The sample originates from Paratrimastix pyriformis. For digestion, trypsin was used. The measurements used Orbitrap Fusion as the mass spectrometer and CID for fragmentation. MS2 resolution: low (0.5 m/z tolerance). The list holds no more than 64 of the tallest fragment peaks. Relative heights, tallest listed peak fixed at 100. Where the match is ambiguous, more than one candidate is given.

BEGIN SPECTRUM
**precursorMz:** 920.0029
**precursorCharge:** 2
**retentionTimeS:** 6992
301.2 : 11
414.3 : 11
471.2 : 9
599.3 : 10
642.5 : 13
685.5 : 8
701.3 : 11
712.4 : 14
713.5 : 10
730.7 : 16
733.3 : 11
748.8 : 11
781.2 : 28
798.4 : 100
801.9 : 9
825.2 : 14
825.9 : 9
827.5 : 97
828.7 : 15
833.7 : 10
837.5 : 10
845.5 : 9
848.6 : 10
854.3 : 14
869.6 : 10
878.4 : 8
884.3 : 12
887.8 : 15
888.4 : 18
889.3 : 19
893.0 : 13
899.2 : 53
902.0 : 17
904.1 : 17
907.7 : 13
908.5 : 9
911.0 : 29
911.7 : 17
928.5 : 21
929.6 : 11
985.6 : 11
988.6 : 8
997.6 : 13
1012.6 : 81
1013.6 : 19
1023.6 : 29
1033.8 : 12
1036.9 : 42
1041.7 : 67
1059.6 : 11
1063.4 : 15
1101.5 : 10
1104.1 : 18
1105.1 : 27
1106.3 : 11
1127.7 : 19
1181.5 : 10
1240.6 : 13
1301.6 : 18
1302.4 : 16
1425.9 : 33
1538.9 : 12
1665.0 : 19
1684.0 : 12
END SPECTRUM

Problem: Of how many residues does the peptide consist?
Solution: It has 14 residues.

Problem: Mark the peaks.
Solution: 701.3 y5, 798.4 y6 +P, 1012.6 y8 +TL, 1127.7 y9 +D, 1240.6 y10 +L, 1425.9 y12 +GQ, 1538.9 y13 +I, 301.2 b1 +[TMT6plex]-A, 414.3 b2 +I, 471.2 b3 +G, 599.3 b4 +Q, 712.4 b5 +L, 827.5 b6 +D, 928.5 b7 +T, 1041.7 b8 +L, 1665.0 b13, 1023.6 b8-H2O, 911.0 precursor-H2O 2+, 828.7 b6 isotope, 929.6 b7 isotope, 1013.6 y8 isotope

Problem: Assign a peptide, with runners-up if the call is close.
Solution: [TMT6plex]-AIGQLDTLPPQWDR 99%

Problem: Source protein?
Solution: Dynein heavy chain 17 (PAPYR_7802, A0ABQ8UEL3), residues 1255 to 1268.

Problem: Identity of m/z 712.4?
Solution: Ion: b5. m/z: 712.4. Corresponds to the first 5 residues (AIGQL), charge 1+.

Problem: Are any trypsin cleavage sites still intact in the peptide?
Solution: The peptide contains none.